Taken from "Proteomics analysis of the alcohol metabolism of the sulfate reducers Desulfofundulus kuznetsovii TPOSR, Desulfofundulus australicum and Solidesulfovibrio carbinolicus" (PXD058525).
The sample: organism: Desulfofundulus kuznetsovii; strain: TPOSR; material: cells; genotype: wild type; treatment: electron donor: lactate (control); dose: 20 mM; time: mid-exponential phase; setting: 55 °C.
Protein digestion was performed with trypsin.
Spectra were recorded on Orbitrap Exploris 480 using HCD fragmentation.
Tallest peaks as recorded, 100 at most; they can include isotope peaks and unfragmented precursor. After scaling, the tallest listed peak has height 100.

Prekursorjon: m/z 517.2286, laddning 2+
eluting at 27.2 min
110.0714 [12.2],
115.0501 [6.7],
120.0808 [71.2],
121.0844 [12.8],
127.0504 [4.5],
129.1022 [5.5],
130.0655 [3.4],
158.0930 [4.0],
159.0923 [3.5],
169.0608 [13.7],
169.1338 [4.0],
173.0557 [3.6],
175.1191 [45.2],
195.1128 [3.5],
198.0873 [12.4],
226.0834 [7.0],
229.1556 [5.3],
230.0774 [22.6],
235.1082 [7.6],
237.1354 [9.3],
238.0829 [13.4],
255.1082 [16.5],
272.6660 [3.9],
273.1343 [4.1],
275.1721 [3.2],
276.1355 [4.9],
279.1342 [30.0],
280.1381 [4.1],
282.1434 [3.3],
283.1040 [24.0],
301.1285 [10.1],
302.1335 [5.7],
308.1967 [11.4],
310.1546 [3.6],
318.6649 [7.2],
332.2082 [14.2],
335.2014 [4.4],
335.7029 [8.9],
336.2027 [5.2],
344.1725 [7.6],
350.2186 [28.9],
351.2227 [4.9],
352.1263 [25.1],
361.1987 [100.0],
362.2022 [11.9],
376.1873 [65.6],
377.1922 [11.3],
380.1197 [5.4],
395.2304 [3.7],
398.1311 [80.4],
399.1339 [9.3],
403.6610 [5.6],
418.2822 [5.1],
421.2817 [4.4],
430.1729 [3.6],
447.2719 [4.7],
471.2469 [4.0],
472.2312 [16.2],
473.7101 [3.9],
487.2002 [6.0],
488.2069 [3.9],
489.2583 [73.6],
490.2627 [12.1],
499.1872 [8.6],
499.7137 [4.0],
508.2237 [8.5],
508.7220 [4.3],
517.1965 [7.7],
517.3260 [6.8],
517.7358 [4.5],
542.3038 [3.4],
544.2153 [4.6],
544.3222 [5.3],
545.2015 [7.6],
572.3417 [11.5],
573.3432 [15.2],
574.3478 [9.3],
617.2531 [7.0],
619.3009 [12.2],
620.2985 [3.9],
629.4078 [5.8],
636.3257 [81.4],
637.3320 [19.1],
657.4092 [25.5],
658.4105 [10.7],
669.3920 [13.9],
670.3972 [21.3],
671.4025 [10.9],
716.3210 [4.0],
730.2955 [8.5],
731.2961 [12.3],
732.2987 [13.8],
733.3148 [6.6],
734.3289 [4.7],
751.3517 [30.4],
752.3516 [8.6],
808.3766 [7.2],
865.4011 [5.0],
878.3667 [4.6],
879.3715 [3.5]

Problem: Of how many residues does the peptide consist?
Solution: 9 residues.

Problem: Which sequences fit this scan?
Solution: [Gln->pyro-Glu]-QGGGDFQWR
Chance of being right: 0.99

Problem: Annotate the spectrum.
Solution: 115.0501 = internal-GG; 120.0808 = imm F; 121.0844 = imm F M+1; 158.0930 = y1-NH3; 159.0923 = imm W; 169.0608 = b2; 173.0557 = internal-GD; 175.1191 = y1; 198.0873 = a3; 226.0834 = b3; 230.0774 = internal-GGD; 255.1082 = a4; 276.1355 = internal-FQ; 283.1040 = b4; 310.1546 = y4-NH3(2+); 318.6649 = y4(2+); 344.1725 = y2-NH3; 361.1987 = y2; 362.2022 = y2 M+1; 380.1197 = b5-H2O; 398.1311 = b5; 399.1339 = b5 M+1; 471.2469 = y3-H2O; 472.2312 = y3-NH3; 489.2583 = y3; 490.2627 = y3 M+1; 508.2237 = parent-H2O(2+); 508.7220 = parent-H2O(2+) M+1; 545.2015 = b6; 619.3009 = y4-NH3; 620.2985 = y4-NH3 M+1; 636.3257 = y4; 637.3320 = y4 M+1; 734.3289 = y5-NH3; 751.3517 = y5; 752.3516 = y5 M+1; 808.3766 = y6; 865.4011 = y7

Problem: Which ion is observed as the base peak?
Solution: The annotation at m/z 361.1987 is y2, which stands for the last 2 residues (WR), charge 1+.